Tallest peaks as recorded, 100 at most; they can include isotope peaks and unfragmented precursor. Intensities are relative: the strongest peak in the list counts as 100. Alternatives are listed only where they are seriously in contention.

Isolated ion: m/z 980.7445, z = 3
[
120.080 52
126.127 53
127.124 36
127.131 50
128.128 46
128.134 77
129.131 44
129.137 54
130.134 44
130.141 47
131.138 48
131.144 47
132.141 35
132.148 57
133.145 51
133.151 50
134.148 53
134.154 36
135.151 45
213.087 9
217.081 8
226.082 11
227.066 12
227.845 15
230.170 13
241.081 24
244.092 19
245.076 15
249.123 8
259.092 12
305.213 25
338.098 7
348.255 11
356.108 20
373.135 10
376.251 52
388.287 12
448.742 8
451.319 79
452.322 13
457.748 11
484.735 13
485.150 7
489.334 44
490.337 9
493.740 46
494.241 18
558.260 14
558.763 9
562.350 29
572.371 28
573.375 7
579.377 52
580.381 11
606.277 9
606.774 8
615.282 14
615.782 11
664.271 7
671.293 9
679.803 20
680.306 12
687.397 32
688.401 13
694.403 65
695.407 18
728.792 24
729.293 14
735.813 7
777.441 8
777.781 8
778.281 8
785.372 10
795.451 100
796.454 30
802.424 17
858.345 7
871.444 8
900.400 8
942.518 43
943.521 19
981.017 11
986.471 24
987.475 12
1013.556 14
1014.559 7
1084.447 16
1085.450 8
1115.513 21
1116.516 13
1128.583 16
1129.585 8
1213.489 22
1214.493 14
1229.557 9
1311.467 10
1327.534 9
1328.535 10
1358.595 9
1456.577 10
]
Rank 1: [+304.2071]-ALT[+79.9663]DDS[+79.9663]DENEEEDAFTDQK[+304.2071]
How sure: 0.99
Matched intensity: 80%
Bonds covered: 12 of 18
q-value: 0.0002
From protein: InaD-like protein (PATJ, Q8NI35)
Protein positions: 1207-1225
Ions assigned:
ion	m/z
y_1+	451.32
y_2+	579.38
y_3+	694.40
y_4+	795.45
y_5+	942.52
y_6+	1013.56
y_7+	1128.58
b_1+	376.25
b_2+	489.33
b_4+	785.37
b_5+	900.40
b_8+	1311.47
y_2-NH3+	562.35
y_4-H2O+	777.44
b_3-H3PO4+	572.37
b_4-H3PO4+	687.40
b_5-H3PO4+	802.42
b_7-H3PO4+	1084.45
b_8-H3PO4+	1213.49
b_9-H3PO4+	1327.53
b_10-H3PO4+	1456.58
a_1+	348.26
internal TD	217.08
internal EN-H2O	226.08
internal DE-H2O	227.07
internal EE-H2O	241.08
internal EN	244.09
internal DE	245.08
internal FT	249.12
internal EE	259.09
internal ENE	373.14
imm. F	120.08
intact tag	305.21
reporter	126.13
reporter	127.12
reporter	127.13
reporter	128.13
reporter	128.13
reporter	129.13
reporter	129.14
reporter	130.13
reporter	130.14
reporter	131.14
reporter	131.14
reporter	132.14
reporter	132.15
reporter	133.15
reporter	133.15
reporter	134.15
reporter	134.15
reporter	135.15
y_1+ isotope	452.32
b_2+ isotope	490.34
b_3-H3PO4+ isotope	573.38
y_2+ isotope	580.38
b_4-H3PO4+ isotope	688.40
y_3+ isotope	695.41
y_4+ isotope	796.45
y_5+ isotope	943.52
y_6+ isotope	1014.56
b_7-H3PO4+ isotope	1085.45
y_7+ isotope	1129.59
b_8-H3PO4+ isotope	1214.49
b_9-H3PO4+ isotope	1328.54

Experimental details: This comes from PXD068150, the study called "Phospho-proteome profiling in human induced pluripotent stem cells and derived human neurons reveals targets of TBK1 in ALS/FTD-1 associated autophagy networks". Sample origin: Homo sapiens. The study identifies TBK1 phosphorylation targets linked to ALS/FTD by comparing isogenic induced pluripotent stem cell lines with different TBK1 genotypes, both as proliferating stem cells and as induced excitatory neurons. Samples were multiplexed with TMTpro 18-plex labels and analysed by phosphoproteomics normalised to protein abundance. The proteins were cleaved with trypsin. Fragmentation mode: HCD.